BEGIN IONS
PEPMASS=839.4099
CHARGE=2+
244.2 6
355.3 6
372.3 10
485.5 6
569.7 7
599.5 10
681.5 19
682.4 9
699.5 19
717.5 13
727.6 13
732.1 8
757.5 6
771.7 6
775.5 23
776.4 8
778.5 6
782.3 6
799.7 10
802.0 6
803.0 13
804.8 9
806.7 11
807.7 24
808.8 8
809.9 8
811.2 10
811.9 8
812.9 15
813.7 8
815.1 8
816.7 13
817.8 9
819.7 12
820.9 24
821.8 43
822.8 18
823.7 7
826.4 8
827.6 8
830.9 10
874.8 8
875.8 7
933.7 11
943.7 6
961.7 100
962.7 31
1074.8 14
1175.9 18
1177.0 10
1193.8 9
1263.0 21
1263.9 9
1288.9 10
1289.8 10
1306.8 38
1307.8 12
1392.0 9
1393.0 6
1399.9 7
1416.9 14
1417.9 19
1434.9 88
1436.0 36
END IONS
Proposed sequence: SQAESTISM(ox)QNLQPK, 99%
Modifications: oxidation on M9
Calculated monoisotopic mass: 1676.8039 Da
Mass error: +0.8 ppm
Share of listed intensity explained: 59%
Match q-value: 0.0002
Measured neutral mass: 1676.805 Da
Residues the ladder does not order: S1-Q2, P14-K15
Identified fragments: 372.3: y3; 485.5: y4; 599.5: y5; 699.5: b7-H2O; 717.5: b7; 727.6: y6; 732.1: y13²⁺; 830.9: parent-H2O²⁺; 874.8: y7; 933.7: b9-H2O; 943.7: y8-H2O; 961.7: y8; 962.7: y8 M+1; 1074.8: y9; 1175.9: y10; 1177.0: y10 M+1; 1193.8: b11; 1263.0: y11; 1263.9: y11 M+1; 1288.9: b12-H2O; 1289.8: b12-H2O M+1; 1306.8: b12; 1307.8: b12 M+1; 1392.0: y12; 1393.0: y12 M+1; 1416.9: b13-H2O; 1417.9: b13-NH3; 1434.9: b13; 1436.0: b13 M+1

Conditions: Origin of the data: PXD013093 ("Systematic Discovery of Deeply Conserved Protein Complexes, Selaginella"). The sample was sourced from Selaginella moellendorffii. The sample: run type: fraction series; material: green tissue; extract: native protein extract, size exclusion chromatography; fraction: SEC fraction 12. Digestion was done with trypsin. MS/MS acquired on Orbitrap Fusion Lumos. Expect fragment mass errors of up to 0.5 m/z.